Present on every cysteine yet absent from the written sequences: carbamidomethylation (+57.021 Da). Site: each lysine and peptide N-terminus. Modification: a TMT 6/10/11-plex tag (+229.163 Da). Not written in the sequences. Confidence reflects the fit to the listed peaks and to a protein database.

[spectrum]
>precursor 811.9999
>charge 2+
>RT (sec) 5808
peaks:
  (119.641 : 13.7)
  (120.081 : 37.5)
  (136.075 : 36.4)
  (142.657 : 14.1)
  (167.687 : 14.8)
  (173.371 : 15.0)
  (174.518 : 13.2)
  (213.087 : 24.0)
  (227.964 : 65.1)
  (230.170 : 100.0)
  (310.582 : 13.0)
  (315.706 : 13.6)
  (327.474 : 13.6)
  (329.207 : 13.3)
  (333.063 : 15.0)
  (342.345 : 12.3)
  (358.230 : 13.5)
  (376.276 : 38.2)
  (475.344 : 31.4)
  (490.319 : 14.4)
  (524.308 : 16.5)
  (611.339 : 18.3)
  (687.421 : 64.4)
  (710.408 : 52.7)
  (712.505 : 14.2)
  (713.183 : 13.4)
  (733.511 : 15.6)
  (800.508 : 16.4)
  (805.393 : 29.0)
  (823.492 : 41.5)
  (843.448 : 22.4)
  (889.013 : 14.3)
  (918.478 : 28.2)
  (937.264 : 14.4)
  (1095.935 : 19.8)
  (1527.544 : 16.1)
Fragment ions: imm. F 120.08; whole tag 230.17; y1 376.28; y2 475.34; b2 524.31; b3 611.34; y4 687.42; b4 710.41; y5 800.51; b5 823.49
Candidates: {"FFSVLLPDVK": 0.99}
Chemical formula: C74[13C]8H129N13[15N]2O18
Precursor mass error: +0.2 ppm
Bonds covered: 7 of 9
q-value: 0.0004
Observed mass: 1621.985 Da
Order not fixed by the main ion series: F1-F2, P7-D8

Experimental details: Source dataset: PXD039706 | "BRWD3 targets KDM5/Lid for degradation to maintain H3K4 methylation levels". The biological source of the sample is Drosophila melanogaster. Conditions of this sample: material: embryos; time: 18-24 h after egg laying; extract: anti-HA immunoprecipitation; mixed conditions: BRWD3-HA IP and Oregon-R control IP, 3 replicates each. The digestion used trypsin. Acquisition details: instrument Orbitrap Fusion, fragmentation HCD.